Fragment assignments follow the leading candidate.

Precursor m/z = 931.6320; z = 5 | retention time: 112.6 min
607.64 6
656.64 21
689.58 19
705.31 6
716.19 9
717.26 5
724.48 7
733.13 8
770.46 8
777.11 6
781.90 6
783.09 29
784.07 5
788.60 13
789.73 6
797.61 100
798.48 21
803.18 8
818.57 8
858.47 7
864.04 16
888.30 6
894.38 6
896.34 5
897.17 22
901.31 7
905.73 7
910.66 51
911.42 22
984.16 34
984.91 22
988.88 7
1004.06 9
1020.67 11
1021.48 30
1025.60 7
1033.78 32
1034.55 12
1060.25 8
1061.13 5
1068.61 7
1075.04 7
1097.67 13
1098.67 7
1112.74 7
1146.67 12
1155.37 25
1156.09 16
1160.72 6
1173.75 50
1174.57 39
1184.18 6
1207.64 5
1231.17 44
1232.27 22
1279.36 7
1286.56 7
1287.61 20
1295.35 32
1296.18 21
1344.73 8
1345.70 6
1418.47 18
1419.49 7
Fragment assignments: none made
Call: not identified

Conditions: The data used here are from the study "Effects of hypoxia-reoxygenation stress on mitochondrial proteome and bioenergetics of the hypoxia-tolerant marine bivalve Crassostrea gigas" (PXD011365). The sample is from Magallana gigas. Sample details: material: gill mitochondria; extract: phosphoprotein-enriched mitochondrial proteins. The protease used was trypsin. Fragmentation method: CID. Low-resolution MS/MS; allow 0.5 m/z on fragment masses.